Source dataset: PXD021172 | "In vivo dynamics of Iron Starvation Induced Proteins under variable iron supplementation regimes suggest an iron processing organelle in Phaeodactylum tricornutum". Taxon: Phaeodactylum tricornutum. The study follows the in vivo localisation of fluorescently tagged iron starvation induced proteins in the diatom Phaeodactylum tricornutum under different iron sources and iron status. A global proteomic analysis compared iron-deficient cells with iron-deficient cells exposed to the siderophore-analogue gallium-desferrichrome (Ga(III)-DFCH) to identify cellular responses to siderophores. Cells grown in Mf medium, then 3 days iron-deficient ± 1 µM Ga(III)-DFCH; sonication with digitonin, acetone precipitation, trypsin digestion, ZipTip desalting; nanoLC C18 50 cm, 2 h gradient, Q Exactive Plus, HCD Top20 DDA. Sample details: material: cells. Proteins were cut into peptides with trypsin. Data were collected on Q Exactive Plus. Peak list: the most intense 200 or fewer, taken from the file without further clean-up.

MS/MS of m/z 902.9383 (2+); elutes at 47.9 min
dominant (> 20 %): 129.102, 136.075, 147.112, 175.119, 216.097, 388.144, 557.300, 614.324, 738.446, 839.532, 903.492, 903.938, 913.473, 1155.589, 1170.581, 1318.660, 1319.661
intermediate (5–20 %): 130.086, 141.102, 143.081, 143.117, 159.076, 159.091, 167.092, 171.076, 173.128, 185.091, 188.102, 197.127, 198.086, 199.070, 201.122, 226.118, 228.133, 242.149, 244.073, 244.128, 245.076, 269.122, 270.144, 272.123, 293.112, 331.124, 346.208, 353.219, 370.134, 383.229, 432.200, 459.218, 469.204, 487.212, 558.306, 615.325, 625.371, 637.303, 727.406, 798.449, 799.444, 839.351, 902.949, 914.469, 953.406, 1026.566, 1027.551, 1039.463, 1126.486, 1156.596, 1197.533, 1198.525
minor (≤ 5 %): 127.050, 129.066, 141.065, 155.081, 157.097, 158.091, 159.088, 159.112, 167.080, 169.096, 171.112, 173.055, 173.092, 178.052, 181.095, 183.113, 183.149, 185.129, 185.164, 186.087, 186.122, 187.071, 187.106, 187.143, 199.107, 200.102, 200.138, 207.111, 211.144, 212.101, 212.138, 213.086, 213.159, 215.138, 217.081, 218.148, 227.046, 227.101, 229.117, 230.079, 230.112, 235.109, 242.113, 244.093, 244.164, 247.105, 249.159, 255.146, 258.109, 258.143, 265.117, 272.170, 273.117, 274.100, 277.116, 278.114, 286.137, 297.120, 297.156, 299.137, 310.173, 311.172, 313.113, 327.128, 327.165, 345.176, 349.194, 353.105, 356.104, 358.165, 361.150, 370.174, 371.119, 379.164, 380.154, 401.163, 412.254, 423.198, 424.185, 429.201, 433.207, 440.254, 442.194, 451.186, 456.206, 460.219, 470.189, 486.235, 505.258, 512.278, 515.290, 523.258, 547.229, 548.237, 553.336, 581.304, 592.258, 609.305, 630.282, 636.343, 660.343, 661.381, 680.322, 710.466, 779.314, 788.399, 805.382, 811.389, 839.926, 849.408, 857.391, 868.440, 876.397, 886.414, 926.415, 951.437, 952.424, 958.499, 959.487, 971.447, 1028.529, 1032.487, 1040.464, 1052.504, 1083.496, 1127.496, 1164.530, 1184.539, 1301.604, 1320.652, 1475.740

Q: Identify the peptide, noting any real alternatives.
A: NTDGVYEIDALGPNGAAK
Probability: 0.99

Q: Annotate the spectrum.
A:
129.066	int(GA)
129.102	y1-H2O
130.086	y1-NH3
136.075	immonium Y
143.081	int(AA)
143.117	int(LG-CO)
147.112	y1
155.081	int(GP)
157.097	int(GV)
159.076	int(DA-CO)
171.112	int(LG)
173.055	int(DG)
185.129	int(AL)
187.071	int(DA)
188.102	a2
198.086	b2-H2O
199.070	b2-NH3
200.102	int(GAA)
200.138	y2-H2O
201.122	y2-NH3
212.101	int(PN)
216.097	b2
217.081	int(TD)
218.148	y2
229.117	int(ID)
242.149	int(ALG)
265.117	int(YE-CO)
269.122	int(GPN)
272.123	int(DGV)
274.100	int(TDG)
293.112	int(YE)
313.113	b3-H2O
331.124	b3
346.208	y4
370.134	b4-H2O
371.119	b4-NH3
388.144	b4
459.218	a5
460.219	a5 isotope
469.204	b5-H2O
470.189	b5-NH3
487.212	b5
557.300	y6
558.306	y6 isotope
614.324	y7
615.325	y7 isotope
727.406	y8
779.314	b7
798.449	y9
913.473	y10
914.469	y10 isotope
1026.566	y11
1155.589	y12
1156.596	y12 isotope
1318.660	y13
1319.661	y13 isotope

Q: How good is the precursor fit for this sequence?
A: Calculation gives m/z 902.9392, hence an error of -1.0 ppm.

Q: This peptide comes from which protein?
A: 5'-nucleotidase (PHATRDRAFT_1784, B7FPB3), residues 278 to 295.

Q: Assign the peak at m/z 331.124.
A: What appears at m/z 331.124 is b3, namely the first 3 residues (NTD), charge 1+.

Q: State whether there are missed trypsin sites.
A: The peptide contains none.